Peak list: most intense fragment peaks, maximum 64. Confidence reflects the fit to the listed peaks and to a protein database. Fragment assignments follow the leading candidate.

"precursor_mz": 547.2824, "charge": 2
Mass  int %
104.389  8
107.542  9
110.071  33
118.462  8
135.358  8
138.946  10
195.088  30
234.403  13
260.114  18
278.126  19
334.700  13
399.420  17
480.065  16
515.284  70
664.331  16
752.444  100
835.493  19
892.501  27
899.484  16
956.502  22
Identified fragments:
y7	752.444
y8	899.484
y9	956.502
b2	195.088
y9-CH4SO	892.501
b3-CH4SO	278.126
p-CH4SO²⁺	515.284
imm H	110.071
What it could be:
* HGM(ox)PPGVNLR (90%)
PTMs: oxidation on M3
Error: +0.4 ppm
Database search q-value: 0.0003
Protein match: Transport permease protein (ybhR, A0A0D8FQ00)
Location: 76-85
Neutral mass: 1092.550 Da

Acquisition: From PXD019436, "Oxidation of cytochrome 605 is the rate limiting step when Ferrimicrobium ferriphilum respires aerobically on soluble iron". The sample was obtained from Ferrimicrobium acidiphilum DSM 19497. Experimental condition: strain: DSM 19497; material: cells. Proteins were digested with trypsin. MS2 spectra: HCD, acquired on Orbitrap Fusion.